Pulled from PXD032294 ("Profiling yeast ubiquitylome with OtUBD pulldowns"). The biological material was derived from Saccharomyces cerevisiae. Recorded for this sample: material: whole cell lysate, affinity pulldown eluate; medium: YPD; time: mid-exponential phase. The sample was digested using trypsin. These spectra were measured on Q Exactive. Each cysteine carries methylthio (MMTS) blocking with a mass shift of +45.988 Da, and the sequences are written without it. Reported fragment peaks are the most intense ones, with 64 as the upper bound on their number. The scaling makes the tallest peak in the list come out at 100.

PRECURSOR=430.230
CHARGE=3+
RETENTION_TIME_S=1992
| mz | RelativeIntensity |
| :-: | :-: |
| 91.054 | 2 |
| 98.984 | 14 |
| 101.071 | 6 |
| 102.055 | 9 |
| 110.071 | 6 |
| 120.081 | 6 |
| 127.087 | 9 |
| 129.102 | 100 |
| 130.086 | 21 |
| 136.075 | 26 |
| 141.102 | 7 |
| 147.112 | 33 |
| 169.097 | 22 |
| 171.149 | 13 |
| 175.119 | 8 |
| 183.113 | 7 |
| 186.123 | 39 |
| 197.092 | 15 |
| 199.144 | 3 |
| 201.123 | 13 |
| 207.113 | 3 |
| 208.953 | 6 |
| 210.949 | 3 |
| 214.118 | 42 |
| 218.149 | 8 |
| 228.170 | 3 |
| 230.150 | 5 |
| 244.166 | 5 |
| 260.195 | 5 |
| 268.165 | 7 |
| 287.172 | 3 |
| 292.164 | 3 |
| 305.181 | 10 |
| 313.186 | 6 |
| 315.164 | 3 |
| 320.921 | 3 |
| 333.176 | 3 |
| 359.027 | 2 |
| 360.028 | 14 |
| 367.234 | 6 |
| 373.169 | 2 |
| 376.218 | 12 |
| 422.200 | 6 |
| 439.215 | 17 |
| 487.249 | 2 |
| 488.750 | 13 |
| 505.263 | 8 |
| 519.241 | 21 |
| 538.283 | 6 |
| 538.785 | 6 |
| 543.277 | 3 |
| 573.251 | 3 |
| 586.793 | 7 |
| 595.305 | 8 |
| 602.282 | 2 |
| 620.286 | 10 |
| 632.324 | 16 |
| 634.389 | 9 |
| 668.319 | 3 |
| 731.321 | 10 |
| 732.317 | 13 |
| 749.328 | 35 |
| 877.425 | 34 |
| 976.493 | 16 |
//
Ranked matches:
* VNVVKEDEASAK | almost certain, 99%
Explained intensity: 67%; Bond coverage: 11 of 11; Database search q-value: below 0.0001; Measured neutral mass: 1287.668 Da; Order not shown by the fragments: none
Fragment matches: y_1 (147.112), y_2 (218.149), y_3 (305.181), y_4 (376.218), y_5 (505.263), y_6 (620.286), y_7 (749.328), y_8 (877.425), y_8++ (439.215), y_9 (976.493), y_9++ (488.750), y_10++ (538.283), y_11++ (595.305), b_2 (214.118), b_3 (313.186), y_1-H2O (129.102), y_1-NH3 (130.086), y_2-NH3 (201.123), y_3-H2O (287.172), y_5-H2O (487.249), y_6-H2O (602.282), y_7-H2O (731.321), y_11-NH3++ (586.793), b_2-NH3 (197.092), a_2 (186.123), int(VV-CO) (171.149), int(VV) (199.144), int(VK) (228.170), int(KED) (373.169), imm. E (102.055), y_10++ iso1 (538.785)